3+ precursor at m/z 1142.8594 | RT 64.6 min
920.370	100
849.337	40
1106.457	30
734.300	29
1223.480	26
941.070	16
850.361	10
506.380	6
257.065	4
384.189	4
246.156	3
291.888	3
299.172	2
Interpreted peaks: 246.156 = y2; 734.300 = y7; 849.337 = y8; 920.370 = y9; 1106.457 = y10; 299.172 = internal QGL
Top hit: TAAAEQGLELIDVYTSVAQSDGTWADGNSDDAR (confidence 0.60)
Measured neutral mass: 3425.556 Da

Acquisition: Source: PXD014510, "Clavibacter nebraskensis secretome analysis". The sample material stems from Clavibacter nebraskensis NCPPB 2581. Secretomes of a highly aggressive and a weakly aggressive Clavibacter nebraskensis strain were compared after growth in host (corn) and non-host (tomato) xylem sap. The design crosses two strains with two xylem sap media, with biological replicates, analysed by bottom-up proteomics. Conditions of this sample: material: bacterial secretome; strain: DOAB232 (weakly aggressive); medium: tomato xylem sap (non-host). Digestion: trypsin. Instrument of acquisition: Q Exactive.